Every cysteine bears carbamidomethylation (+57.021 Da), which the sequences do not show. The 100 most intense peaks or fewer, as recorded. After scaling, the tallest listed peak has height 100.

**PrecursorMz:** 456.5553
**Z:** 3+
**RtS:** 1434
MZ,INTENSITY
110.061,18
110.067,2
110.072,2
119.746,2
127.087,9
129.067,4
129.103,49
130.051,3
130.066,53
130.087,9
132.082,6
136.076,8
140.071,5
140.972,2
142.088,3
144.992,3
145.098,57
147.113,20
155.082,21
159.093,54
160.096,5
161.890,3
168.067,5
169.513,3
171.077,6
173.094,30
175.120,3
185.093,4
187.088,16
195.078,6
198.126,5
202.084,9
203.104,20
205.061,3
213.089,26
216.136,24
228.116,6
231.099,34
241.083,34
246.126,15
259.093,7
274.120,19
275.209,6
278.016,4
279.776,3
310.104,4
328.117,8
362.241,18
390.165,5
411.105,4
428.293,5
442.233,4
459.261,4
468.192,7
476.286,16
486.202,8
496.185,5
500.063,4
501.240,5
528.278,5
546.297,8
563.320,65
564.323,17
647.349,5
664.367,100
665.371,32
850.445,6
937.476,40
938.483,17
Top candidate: ATEESWTSNSKK 0.99
Error: +5.5 ppm; Backbone bonds with an ion: 9 of 11; Measured neutral mass: 1366.644 Da
Peak assignments: 147.11 = y1 | 275.21 = y2 | 362.24 = y3 | 476.29 = y4 | 563.32 = y5 | 664.37 = y6 | 850.45 = y7 | 937.48 = y8 | 173.09 = b2 | 129.10 = y1-H2O | 130.09 = y1-NH3 | 459.26 = y4-NH3 | 546.30 = y5-NH3 | 647.35 = y6-NH3 | 155.08 = b2-H2O | 145.10 = a2 | 198.13 = SK-H2O internal | 202.08 = SN internal | 203.10 = TE-CO internal | 213.09 = TE-H2O internal | 216.14 = SK internal | 231.10 = TE internal | 241.08 = EE-H2O internal | 246.13 = SW-CO internal | 259.09 = EE internal | 274.12 = SW internal | 390.17 = TSNS internal | 159.09 = Imm-W | 160.10 = Imm-W+i | 564.32 = y5+i | 665.37 = y6+i | 938.48 = y8+i

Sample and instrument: Species sampled: Homo sapiens. Digestion was done with trypsin. Fragmentation was done with HCD.